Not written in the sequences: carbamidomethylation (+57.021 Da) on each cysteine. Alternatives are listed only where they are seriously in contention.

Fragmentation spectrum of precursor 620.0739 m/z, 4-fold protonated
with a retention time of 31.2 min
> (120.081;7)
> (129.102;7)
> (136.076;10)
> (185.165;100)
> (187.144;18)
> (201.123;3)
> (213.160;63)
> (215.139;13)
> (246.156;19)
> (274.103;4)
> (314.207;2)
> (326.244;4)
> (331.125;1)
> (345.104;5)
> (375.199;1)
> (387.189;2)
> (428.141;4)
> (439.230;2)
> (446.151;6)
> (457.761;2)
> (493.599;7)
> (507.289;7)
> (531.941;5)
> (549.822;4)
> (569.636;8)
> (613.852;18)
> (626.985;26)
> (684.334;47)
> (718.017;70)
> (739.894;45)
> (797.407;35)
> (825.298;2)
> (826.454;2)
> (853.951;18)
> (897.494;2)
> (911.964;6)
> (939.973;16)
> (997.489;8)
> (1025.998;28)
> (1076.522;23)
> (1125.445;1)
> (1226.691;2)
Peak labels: {"246.156": "y2 +AR", "375.199": "y3 +E", "457.761": "y8 2+", "549.822": "y10 2+ +AL", "1226.691": "y11 +Q", "613.852": "y11 2+", "739.894": "y13 2+ +HD", "493.599": "y13 3+", "797.407": "y14 2+ +D", "531.941": "y14 3+", "853.951": "y15 2+ +I", "569.636": "y15 3+", "939.973": "y17 2+ +GD", "626.985": "y17 3+", "997.489": "y18 2+ +D", "1025.998": "y19 2+ +G", "684.334": "y19 3+", "1076.522": "y20 2+ +T", "718.017": "y20 3+", "213.160": "b2 +IV", "326.244": "b3 +I", "826.454": "y7-NH3", "897.494": "y8-NH3", "185.165": "a2", "187.144": "IT-CO internal", "215.139": "IT internal", "274.103": "TGD internal", "314.207": "VIT internal", "331.125": "TGDG internal", "345.104": "GDGD internal", "387.189": "ITGD internal"}
Peptide matches:
#1 IVITGDGDIDHDQALAQAIREAR - 99%
Modified residues: none
Elemental formula: C104H173N33O37
Precursor error: -0.2 ppm
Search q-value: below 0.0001
Source protein: Band 4.1-like protein 2 (EPB41L2, O43491)
Position in protein: 958-980
Measured neutral mass: 2476.266 Da
Residues whose order the peaks leave open: I1-V2, G7-D8, H11-D12, A14-L15, A16-R20, A22-R23

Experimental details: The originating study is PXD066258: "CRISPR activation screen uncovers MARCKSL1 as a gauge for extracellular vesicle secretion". Source organism: Homo sapiens. The study asks how cells balance plasma membrane budding and late endosome fusion in extracellular vesicle release, following up a CRISPRa screen that identified MARCKSL1 as a regulator of CD63 surface display. These runs are gel bands from TurboID proximity biotinylation pull-downs used to find MARCKSL1 interaction partners in human cells. Cleaved with trypsin. MS/MS fragmentation: HCD.